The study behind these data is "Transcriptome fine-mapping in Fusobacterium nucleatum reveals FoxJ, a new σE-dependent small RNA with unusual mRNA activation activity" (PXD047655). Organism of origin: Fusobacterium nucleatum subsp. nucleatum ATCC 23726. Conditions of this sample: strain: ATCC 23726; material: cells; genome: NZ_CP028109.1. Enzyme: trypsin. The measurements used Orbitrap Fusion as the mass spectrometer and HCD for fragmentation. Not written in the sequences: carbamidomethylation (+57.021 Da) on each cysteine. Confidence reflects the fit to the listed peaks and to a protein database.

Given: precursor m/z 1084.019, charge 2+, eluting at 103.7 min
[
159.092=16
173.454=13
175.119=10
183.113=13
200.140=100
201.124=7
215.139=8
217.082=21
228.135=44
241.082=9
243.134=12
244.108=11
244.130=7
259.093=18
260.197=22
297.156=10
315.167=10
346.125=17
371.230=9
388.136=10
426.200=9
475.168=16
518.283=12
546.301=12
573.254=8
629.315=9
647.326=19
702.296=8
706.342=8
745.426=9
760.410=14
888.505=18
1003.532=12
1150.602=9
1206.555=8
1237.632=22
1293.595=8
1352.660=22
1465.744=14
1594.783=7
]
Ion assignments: 260.197 [y2 +IK]; 518.283 [y4 +EE]; 647.326 [y5 +E]; 760.410 [y6 +I]; 888.505 [y7 +K]; 1003.532 [y8 +D]; 1150.602 [y9 +F]; 1237.632 [y10 +S]; 1352.660 [y11 +D]; 1465.744 [y12 +L]; 1594.783 [y13 +E]; 228.135 [b2 +NI]; 315.167 [b3 +S]; 573.254 [b5 +EE]; 702.296 [b6 +E]; 371.230 [y3-H2O]; 629.315 [y5-H2O]; 297.156 [b3-H2O]; 426.200 [b4-H2O]; 200.140 [a2]; 183.113 [int(IS-H2O)]; 201.124 [int(IS)]; 215.139 [int(EL-CO)]; 217.082 [int(SE)]; 241.082 [int(EE-H2O)]; 243.134 [int(EL)]; 244.130 [int(DK)]; 259.093 [int(EE)]; 346.125 [int(SEE)]; 388.136 [int(EEE)]; 475.168 [int(SEEE)]
Putative IDs:
- NISEEELDSFDKIEEEIK (confidence 0.99)
Modified residues: none | Calculated mass: 2166.0216 Da | Cleavages seen: 13 of 17 | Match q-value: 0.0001 | Protein: V-type ATP synthase alpha chain (ntpA, D5RFM7) | Residues the ladder does not order: N1-I2, I17-K18